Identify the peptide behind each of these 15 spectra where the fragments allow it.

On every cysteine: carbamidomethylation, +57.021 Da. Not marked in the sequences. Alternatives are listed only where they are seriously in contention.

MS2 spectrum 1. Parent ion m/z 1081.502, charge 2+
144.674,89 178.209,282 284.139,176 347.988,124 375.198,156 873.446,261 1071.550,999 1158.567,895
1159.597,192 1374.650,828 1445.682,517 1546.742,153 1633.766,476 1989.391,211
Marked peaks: 284.139 int PW; 375.198 y(3); 873.446 y(8); 1071.550 y(10); 1158.567 y(11); 1374.650 y(13); 1445.682 y(14); 1546.742 y(15); 1633.766 y(16)
Possible peptides:
1. TGSPWSTASESPTPTNSVAER (0.90)

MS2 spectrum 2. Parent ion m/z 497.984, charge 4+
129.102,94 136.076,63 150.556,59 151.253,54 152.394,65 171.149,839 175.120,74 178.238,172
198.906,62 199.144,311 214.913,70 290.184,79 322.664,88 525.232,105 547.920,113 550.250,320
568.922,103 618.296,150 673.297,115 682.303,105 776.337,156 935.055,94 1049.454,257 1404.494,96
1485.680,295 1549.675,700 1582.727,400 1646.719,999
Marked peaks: 136.076 immonium Y; 171.149 a(2); 175.120 y(1); 199.144 b(2); 525.232 y(8)++; 673.297 y(11)-H2O++; 682.303 y(11)++; 1049.454 y(8); 1485.680 y(13)-CH4SO; 1549.675 y(13); 1582.727 y(14)-CH4SO; 1646.719 y(14)
Possible peptides:
1. VVSGPGEEGKPYHM[+15.9949]SQDR (0.90)

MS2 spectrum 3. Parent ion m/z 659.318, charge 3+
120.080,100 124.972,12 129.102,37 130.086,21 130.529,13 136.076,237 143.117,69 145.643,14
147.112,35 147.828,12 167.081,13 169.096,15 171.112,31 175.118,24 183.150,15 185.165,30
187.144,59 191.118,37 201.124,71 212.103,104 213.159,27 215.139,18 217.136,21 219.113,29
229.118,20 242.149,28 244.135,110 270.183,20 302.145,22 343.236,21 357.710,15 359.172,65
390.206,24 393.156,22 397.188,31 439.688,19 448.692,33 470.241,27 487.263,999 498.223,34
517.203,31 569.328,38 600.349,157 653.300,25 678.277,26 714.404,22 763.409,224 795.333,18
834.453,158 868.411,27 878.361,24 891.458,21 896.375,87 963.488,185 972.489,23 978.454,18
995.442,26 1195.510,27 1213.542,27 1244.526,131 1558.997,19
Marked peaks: 120.080 immonium F; 136.076 immonium Y; 169.096 int PA; 175.118 y(1); 191.118 a(2); 201.124 int TV; 219.113 b(2); 229.118 int VE; 244.135 y(5)++; 302.145 y(3)-NH3; 390.206 y(4); 470.241 y(5)-NH3; 487.263 y(5); 600.349 y(6); 763.409 y(7); 795.333 b(8)-H2O; 834.453 y(8); 896.375 b(9)-H2O; 963.488 y(9); 995.442 b(10)-H2O; 1195.510 b(12)-H2O; 1213.542 b(12)
Possible peptides:
1. FAGGDYTTTVEAYIPASGR (0.90)

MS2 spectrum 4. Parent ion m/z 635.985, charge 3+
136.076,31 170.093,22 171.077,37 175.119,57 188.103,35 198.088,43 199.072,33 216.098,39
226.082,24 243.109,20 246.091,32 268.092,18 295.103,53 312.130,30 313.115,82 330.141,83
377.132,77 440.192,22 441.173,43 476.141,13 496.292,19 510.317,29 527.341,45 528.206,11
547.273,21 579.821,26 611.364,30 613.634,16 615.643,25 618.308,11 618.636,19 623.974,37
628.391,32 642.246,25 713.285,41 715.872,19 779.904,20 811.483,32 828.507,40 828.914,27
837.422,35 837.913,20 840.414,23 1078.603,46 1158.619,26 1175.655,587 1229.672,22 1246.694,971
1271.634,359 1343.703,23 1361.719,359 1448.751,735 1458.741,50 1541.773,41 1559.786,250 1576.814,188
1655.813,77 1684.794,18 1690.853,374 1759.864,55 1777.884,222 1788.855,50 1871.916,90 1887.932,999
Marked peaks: 136.076 immonium Y; 175.119 y(1); 188.103 a(2); 198.088 b(2)-H2O; 199.072 b(2)-NH3; 216.098 b(2); 243.109 int NQ; 312.130 b(3)-H2O; 313.115 b(3)-NH3; 330.141 b(3); 440.192 b(4)-H2O; 441.173 b(4)-NH3; 496.292 y(8)++; 510.317 y(4)-NH3; 527.341 y(4); 528.206 b(5)-NH3; 579.821 y(10)-NH3++; 611.364 y(5)-NH3; 628.391 y(5); 642.246 b(6)-H2O; 713.285 b(7)-H2O; 715.872 y(13)-H2O++; 779.904 y(14)-H2O++; 811.483 y(7)-NH3; 828.507 y(7); 837.422 y(15)-NH3++; 1078.603 y(9); 1158.619 y(10)-NH3; 1175.655 y(10); 1229.672 y(11)-NH3; 1246.694 y(11); 1343.703 y(12)-H2O; 1361.719 y(12); 1448.751 y(13); 1559.786 y(14)-NH3; 1576.814 y(14); 1690.853 y(15); 1759.864 y(16)-H2O; 1777.884 y(16)
Possible peptides:
1. QSNQSDAPSYTVTPVRR (0.99)

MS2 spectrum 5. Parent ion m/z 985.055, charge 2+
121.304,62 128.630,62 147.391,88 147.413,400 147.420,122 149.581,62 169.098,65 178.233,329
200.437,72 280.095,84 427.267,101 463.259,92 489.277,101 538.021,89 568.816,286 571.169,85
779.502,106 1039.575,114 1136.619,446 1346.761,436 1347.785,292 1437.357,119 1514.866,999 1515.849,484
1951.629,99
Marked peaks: 169.098 int AP; 568.816 y(11)++; 1039.575 y(10); 1136.619 y(11); 1346.761 y(13); 1514.866 y(15)
Possible peptides:
1. GLAAAAPAPLPPGACLLPVGR (0.60)
2. other (0.40)

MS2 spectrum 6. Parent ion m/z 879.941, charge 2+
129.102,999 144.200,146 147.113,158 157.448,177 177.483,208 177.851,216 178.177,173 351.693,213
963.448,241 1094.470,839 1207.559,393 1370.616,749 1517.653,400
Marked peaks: 129.102 y(1)-H2O; 147.113 y(1); 963.448 y(9); 1094.470 y(10); 1207.559 y(11); 1370.616 y(12)
Possible peptides:
1. KLFYLMSNVDDNATK (0.90)

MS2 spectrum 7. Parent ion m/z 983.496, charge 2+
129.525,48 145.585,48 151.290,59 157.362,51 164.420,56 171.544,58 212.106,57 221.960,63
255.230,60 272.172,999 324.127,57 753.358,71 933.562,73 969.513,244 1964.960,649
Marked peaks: 272.172 y(2); 753.358 b(7); 969.513 y(8)
Possible peptides:
1. VPNQQADLMPQFLPDPR (0.60)
2. other (0.40)

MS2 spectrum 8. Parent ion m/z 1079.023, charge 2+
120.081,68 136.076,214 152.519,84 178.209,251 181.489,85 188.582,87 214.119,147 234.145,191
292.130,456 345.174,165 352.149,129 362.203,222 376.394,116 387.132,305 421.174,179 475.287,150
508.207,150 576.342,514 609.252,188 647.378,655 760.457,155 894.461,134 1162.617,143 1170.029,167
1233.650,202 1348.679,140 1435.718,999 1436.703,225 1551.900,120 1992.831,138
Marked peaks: 136.076 immonium Y; 234.145 y(2); 292.130 int YQ; 345.174 y(3)-NH3; 352.149 b(3); 362.203 y(3); 421.174 int YQE; 475.287 y(4); 508.207 int SYQE; 576.342 y(5); 609.252 b(5); 647.378 y(6); 760.457 y(7); 1162.617 y(10); 1233.650 y(11); 1348.679 y(12); 1435.718 y(13)
Possible peptides:
1. TSYQEISDAECLLATIQSK (0.99)

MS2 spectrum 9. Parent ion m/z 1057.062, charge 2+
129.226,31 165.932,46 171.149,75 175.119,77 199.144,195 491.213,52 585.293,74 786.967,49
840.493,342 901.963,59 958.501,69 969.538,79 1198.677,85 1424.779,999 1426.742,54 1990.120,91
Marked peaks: 171.149 a(2); 175.119 y(1); 199.144 b(2); 491.213 int LDFD; 585.293 int PETKE; 840.493 y(7); 969.538 y(8); 1198.677 y(10); 1424.779 y(12)
Possible peptides:
1. VVLDFDPETKEPLIQVDR (0.90)

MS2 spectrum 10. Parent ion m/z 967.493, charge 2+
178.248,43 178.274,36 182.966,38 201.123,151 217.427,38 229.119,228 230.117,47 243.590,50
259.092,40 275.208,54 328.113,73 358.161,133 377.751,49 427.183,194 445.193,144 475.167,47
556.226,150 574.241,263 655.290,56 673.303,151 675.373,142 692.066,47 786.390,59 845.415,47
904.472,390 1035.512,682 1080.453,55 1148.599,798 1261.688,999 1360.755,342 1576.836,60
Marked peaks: 201.123 a(2); 229.119 b(2); 259.092 int EE; 275.208 y(2); 358.161 b(3); 427.183 b(4)-H2O; 445.193 b(4); 475.167 int EESE; 556.226 b(5)-H2O; 574.241 b(5); 655.290 b(6)-H2O; 673.303 b(6); 675.373 y(6); 786.390 b(7); 904.472 y(8); 1035.512 y(9); 1148.599 y(10); 1261.688 y(11); 1360.755 y(12); 1576.836 y(14)
Possible peptides:
1. VEESEVIIMTQGEVDKK (0.99)

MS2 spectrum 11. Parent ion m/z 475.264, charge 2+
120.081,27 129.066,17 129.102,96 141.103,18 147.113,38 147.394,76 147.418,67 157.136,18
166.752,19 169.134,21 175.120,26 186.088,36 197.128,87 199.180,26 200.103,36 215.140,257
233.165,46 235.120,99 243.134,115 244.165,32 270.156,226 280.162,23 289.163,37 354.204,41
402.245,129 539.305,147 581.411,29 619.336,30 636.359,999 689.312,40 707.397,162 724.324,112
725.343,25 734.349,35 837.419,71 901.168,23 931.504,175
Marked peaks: 175.120 y(1); 215.140 a(2); 235.120 int PH; 243.134 b(2); 270.156 y(4)++; 289.163 y(2); 354.204 y(6)++; 402.245 y(3); 539.305 y(4); 619.336 y(5)-NH3; 636.359 y(5); 707.397 y(6)
Possible peptides:
1. ELAPHINR (0.99)

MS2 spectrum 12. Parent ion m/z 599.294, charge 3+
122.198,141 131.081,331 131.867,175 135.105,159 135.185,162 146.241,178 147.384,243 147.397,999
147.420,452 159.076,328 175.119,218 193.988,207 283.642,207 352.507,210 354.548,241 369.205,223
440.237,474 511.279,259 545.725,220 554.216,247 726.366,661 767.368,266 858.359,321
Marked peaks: 131.081 a(2); 159.076 b(2); 175.119 y(1); 440.237 y(4); 511.279 y(5); 726.366 y(7); 858.359 b(9)
Possible peptides:
1. SATSESHASLVQSAAGHR (0.90)

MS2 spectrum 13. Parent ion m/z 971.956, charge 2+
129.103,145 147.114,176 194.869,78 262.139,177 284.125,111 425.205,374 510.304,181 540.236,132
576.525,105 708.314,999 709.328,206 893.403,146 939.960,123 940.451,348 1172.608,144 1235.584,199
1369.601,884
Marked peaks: 129.103 y(1)-H2O; 147.114 y(1); 262.139 y(2); 284.125 int PAD; 425.205 y(3); 510.304 b(5)-CH4SO; 540.236 y(4); 708.314 y(6); 893.403 y(8); 939.960 p-CH4SO++; 1235.584 b(11); 1369.601 y(12)
Possible peptides:
1. KQGM[+15.9949]LPMTFANPADYDK (0.90)

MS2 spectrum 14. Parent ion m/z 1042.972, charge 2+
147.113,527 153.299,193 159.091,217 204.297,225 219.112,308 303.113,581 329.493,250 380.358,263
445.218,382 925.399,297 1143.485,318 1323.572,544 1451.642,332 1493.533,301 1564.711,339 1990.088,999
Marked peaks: 147.113 y(1); 219.112 b(2); 303.113 int NGM; 925.399 y(15)-NH3++; 1323.572 y(10); 1451.642 y(11); 1564.711 y(12)
Possible peptides:
1. FANGMLQDQHFDEEYIK (0.90)

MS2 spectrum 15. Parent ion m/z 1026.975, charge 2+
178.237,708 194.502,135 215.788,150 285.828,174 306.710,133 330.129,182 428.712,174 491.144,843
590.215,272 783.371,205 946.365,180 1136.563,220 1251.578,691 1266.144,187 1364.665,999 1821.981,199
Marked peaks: 330.129 int DDV; 491.144 b(4); 590.215 b(5); 1136.563 y(9); 1251.578 y(10); 1364.665 y(11)
Possible peptides:
1. MEDDVVIDYVNNQLEEK (0.90)

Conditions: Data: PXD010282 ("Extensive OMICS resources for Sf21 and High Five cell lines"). The study covers Spodoptera frugiperda and Trichoplusia ni. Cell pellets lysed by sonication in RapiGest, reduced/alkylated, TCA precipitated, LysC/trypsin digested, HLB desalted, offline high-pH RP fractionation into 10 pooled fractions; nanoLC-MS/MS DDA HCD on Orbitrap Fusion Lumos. Proteins were cut into peptides with trypsin. Note that fragments of known charge are reported as if singly charged.